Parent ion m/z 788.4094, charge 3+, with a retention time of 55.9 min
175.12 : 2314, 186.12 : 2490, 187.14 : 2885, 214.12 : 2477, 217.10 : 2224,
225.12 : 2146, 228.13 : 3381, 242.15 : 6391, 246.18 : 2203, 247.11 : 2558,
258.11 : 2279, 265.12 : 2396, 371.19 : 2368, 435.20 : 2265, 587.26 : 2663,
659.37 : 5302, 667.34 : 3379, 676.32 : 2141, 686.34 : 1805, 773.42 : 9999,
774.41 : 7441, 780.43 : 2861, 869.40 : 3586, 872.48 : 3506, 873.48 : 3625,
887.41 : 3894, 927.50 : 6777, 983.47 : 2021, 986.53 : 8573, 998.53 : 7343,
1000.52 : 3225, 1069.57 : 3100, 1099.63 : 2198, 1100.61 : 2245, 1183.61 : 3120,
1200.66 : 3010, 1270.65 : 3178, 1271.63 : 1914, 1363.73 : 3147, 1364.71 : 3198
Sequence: LQESEVNSIYTLNVNGQEVVK
Chance of being right: 0.99
Formula: C102H167N27O37
Monoisotopic mass: 2362.2016 Da
Cleavages seen: 12 of 20
Precursor neutral mass: 2362.206 Da
Fragment ions:
m/z 246.18: y2
m/z 659.37: y6
m/z 773.42: y7
m/z 872.48: y8
m/z 986.53: y9
m/z 1200.66: y11
m/z 1363.73: y12
m/z 242.15: b2
m/z 371.19: b3
m/z 587.26: b5
m/z 686.34: b6
m/z 887.41: b8
m/z 225.12: b2-17
m/z 869.40: b8-18
m/z 983.47: b9-17
m/z 186.12: internal VN-28
m/z 214.12: internal VN
m/z 228.13: internal LN
m/z 247.11: internal YT-18
m/z 258.11: internal QE
m/z 265.12: internal YT

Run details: Apparently 1 µg total protein injected on a Q Exactive with a 12 cm column at room temperature; acetic acid may have been used in extraction. Enzyme: trypsin. How were the ions fragmented? By HCD.